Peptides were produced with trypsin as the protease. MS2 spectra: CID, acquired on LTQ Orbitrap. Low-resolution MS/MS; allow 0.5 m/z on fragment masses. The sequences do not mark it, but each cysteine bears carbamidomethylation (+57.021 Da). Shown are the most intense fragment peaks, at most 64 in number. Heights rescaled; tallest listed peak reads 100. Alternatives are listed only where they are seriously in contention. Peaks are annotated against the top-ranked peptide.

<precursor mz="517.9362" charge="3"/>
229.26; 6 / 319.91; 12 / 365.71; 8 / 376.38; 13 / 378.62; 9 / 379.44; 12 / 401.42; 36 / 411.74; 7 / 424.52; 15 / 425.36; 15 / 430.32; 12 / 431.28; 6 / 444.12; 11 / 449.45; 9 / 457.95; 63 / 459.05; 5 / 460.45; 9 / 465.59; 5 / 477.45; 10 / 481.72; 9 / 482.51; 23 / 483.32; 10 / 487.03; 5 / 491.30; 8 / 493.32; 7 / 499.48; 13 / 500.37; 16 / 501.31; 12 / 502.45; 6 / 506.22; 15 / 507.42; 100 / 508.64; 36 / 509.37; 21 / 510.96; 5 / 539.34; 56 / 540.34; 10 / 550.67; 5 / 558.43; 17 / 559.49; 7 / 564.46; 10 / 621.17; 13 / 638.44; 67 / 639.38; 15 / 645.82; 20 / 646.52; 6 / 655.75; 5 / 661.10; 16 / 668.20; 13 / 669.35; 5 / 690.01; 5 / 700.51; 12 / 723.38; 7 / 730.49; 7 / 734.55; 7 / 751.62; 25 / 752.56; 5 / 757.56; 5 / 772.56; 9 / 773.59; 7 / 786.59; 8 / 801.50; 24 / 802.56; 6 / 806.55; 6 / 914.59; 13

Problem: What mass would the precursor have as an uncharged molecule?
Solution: 1550.787 Da, where the mass equals 3 times (m/z − 1.00728).

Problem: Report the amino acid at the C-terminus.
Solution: Arginine (R).

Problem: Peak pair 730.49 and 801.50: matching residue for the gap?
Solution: Taking the difference yields 71.01, in agreement with alanine (A), residue mass 71.04.

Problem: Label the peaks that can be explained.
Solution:
mz,ion
425.36,y3 +YSR
539.34,y4 +N
638.44,y5 +V
319.91,y5++
751.62,y6 +L
376.38,y6++
411.74,y7++ +A
730.49,b6
365.71,b6++
801.50,b7 +A
401.42,b7++
914.59,b8 +L
457.95,b8++
507.42,b9++ +V
564.46,b10++ +N
645.82,b11++ +Y
540.34,y4 13C
639.38,y5 13C
752.56,y6 13C
802.56,b7 13C

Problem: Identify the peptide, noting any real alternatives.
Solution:
1. KCLEQAALVNYSR | 0.99

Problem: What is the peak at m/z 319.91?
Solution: The peak at m/z 319.91 is the ion y5++, which here means the last 5 residues (VNYSR), charge 2+.

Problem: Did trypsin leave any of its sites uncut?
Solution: 1 missed: after K1.